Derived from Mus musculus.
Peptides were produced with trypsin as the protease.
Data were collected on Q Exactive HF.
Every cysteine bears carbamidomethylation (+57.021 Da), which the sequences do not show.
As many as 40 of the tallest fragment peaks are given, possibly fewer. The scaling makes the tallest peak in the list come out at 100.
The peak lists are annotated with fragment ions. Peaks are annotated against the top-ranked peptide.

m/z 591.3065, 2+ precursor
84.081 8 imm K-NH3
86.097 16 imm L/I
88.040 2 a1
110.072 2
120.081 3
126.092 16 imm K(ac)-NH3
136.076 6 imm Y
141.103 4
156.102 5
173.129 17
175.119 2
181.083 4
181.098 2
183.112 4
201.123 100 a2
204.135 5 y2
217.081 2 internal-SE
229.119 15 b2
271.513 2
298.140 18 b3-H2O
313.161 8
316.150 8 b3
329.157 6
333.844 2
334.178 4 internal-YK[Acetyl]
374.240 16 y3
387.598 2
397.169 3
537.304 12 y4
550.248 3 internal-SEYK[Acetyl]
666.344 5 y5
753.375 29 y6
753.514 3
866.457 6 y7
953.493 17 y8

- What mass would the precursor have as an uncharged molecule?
  (m/z − 1.00728) × 2 = 1180.598 Da.

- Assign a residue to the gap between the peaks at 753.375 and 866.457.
  With a residue mass of 113.084, leucine or isoleucine (L/I) matches the gap of 113.082.

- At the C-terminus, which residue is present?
  Lysine [K].

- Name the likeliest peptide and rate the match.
  - DISLSEYK[Acetyl]GK (98%)

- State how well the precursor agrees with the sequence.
  Against the calculated m/z of 591.3061, the error is +0.7 ppm.

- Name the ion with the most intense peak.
  The peak at m/z 201.123 is the ion a2, which here means the first 2 residues (DI), charge 1+, minus CO.

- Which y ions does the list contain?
  y2, y3, y4, y5, y6, y7 and y8.